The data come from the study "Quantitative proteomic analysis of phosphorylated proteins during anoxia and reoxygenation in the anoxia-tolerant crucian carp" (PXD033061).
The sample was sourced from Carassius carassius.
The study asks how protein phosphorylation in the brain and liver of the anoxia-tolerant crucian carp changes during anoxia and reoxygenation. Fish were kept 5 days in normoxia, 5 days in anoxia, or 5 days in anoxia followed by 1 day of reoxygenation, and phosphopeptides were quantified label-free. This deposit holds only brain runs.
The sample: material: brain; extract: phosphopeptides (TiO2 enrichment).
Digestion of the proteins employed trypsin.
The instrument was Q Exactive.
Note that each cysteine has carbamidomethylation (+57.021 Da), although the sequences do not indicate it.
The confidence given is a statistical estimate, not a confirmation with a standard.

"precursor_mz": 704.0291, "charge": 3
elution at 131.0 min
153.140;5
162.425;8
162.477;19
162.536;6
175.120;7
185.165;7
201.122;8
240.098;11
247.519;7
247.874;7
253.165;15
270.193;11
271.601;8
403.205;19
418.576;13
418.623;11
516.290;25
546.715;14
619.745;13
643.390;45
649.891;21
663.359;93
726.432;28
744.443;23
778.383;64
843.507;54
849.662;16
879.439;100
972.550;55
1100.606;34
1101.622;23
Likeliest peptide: IRPYLTVEQMTDFLNNR (confidence 99%)
Mods: none; Formula: C93H148N26O28S; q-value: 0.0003
Peak assignments: 879.439 = y7; 663.359 = y5; 778.383 = y6; 972.550 = b8; 843.507 = b7; 643.390 = b5; 1100.606 = b9; 726.432 = b6-H2O; 516.290 = y4; 744.443 = b6; 403.205 = y3; 253.165 = b2-NH3; 270.193 = b2; 201.122 = int TV; 175.120 = y1